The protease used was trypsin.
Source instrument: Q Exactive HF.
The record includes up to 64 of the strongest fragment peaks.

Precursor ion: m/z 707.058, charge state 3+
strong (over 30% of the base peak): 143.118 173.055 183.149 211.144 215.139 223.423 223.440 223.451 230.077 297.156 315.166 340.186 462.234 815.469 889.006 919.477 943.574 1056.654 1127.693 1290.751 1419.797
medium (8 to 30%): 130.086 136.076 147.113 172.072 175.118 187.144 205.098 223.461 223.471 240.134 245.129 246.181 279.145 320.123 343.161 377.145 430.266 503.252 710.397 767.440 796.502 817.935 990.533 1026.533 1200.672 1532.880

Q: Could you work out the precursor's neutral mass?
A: 2118.152 Da, the result of (m/z minus 1.00728) times 3.

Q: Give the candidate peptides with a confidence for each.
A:
1. GDGIFPIEYALFRPLSPVK (almost certain)

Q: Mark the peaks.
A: 1419.797 is y(12) | 815.469 is y(14)++ | 1290.751 is y(11) | 1127.693 is y(10) | 1056.654 is y(9) | 315.166 is a(4) | 340.186 is internal PIE | 889.006 is y(15)++ | 230.077 is b(3) | 943.574 is y(8) | 173.055 is b(2) | 710.397 is y(12)++ | 430.266 is y(4) | 503.252 is internal PIEY | 1532.880 is y(13) | 796.502 is y(7) | 130.086 is y(1)-NH3 | 246.181 is y(2) | 343.161 is b(4) | 136.076 is immonium Y | 147.113 is y(1)

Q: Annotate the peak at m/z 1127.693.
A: The signal at m/z 1127.693 corresponds to y(10), namely the last 10 residues (ALFRPLSPVK), charge 1+.

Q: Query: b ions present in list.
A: b2, b3 and b4.